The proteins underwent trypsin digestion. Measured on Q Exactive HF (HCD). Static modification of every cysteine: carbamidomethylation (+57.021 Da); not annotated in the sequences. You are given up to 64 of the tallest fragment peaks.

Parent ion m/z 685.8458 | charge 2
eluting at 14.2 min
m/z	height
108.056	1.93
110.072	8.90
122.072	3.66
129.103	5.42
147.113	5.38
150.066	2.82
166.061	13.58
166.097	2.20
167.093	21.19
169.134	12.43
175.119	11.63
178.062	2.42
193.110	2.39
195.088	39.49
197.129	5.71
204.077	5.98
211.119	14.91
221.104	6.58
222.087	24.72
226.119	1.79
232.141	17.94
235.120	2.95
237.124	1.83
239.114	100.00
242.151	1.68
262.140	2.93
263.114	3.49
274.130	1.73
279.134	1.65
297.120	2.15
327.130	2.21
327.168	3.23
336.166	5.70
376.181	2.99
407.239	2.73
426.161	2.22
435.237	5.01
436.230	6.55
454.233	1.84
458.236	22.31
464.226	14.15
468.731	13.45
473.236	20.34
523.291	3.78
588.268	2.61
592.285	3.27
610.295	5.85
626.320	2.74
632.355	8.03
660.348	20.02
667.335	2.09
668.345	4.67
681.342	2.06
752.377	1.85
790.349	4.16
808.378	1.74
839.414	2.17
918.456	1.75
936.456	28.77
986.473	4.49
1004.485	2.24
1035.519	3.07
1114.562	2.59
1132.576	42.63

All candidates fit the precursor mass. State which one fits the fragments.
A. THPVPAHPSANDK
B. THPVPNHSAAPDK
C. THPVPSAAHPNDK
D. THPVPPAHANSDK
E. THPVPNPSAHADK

Answer: C
Number of matched b and y ions: 11 for A, 10 for B, 15 for C, 10 for D and 10 for E.

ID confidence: 0.99
Peak labels:
| m/z | ion |
|---|---|
| 110.072 | imm(H) |
| 129.103 | y1-H2O+ |
| 147.113 | y1+ |
| 169.134 | int PV-CO |
| 197.129 | int PV |
| 211.119 | a2+ |
| 221.104 | b2-H2O+ |
| 235.120 | int HP |
| 239.114 | b2+ |
| 262.140 | y2+ |
| 327.130 | int PND |
| 327.168 | int PSAA |
| 336.166 | b3+ |
| 376.181 | y3+ |
| 407.239 | a4+ |
| 435.237 | b4+ |
| 464.226 | int PSAAH |
| 468.731 | y9++ |
| 473.236 | y4+ |
| 523.291 | int PVPSAA |
| 592.285 | y5-H2O+ |
| 610.295 | y5+ |
| 626.320 | y12-H2O++ |
| 681.342 | y6+ |
| 752.377 | y7+ |
| 839.414 | y8+ |
| 918.456 | y9-H2O+ |
| 936.456 | y9+ |
| 1035.519 | y10+ |
| 1114.562 | y11-H2O+ |
| 1132.576 | y11+ |